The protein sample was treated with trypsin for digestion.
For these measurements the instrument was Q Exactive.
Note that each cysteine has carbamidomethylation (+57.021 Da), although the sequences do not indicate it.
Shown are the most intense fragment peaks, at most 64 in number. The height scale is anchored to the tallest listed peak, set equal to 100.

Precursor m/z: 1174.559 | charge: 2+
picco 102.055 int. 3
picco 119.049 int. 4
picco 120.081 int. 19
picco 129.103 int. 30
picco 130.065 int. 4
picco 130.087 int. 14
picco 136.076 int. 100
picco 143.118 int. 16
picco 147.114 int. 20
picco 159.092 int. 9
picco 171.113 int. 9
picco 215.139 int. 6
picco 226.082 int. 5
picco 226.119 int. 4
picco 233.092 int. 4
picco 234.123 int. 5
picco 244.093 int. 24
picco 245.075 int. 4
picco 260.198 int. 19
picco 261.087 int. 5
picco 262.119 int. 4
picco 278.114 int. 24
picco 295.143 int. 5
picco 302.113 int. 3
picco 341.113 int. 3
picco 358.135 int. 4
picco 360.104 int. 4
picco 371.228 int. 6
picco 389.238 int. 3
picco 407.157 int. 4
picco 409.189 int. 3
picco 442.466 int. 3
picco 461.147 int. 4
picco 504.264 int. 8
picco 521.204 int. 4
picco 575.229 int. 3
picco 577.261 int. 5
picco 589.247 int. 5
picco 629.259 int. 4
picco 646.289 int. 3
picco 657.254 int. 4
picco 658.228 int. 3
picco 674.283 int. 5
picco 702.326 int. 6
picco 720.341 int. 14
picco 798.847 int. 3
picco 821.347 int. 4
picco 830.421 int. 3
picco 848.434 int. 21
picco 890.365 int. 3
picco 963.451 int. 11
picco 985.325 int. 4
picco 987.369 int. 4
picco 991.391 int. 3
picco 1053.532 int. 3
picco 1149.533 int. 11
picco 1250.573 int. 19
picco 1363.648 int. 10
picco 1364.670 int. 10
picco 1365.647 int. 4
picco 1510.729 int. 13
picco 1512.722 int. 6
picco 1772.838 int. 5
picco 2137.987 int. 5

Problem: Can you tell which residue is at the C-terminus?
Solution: Lysine [K].

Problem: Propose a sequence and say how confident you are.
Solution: GLYNENFFLTWDKTDDELK
Reliability: 0.99

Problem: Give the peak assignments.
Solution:
- 102.06: immonium E
- 120.08: immonium F
- 129.10: y1-H2O
- 130.09: y1-NH3
- 136.08: immonium Y
- 143.12: a2
- 147.11: y1
- 159.09: immonium W
- 171.11: b2
- 215.14: internal LT
- 226.08: internal NE-H2O
- 234.12: internal NF-CO
- 244.09: internal NE
- 245.08: internal DE
- 260.20: y2
- 262.12: internal NF
- 278.11: internal YN
- 295.14: internal FF
- 302.11: internal WD
- 358.14: internal NEN
- 360.10: internal DDE
- 371.23: y3-H2O
- 389.24: y3
- 407.16: internal YNE
- 409.19: internal NFF
- 461.15: internal TDDE
- 504.26: y4
- 577.26: b5
- 674.28: b6-NH3
- 702.33: y6-H2O
- 720.34: y6
- 821.35: b7-NH3
- 830.42: y7-H2O
- 848.43: y7
- 963.45: y8
- 1149.53: y9
- 1250.57: y10
- 1363.65: y11
- 1510.73: y12

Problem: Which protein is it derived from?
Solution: Knotted carbamoyltransferase YgeW (ygeW, A0A0B7GWW4, Treponema phagedenis), residues 17 to 35.

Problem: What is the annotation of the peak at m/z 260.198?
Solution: That peak, m/z 260.198, is y2: the last 2 residues (LK), charge 1+.

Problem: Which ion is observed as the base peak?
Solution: Ion: immonium Y. m/z: 136.076. Corresponds to the immonium ion of tyrosine.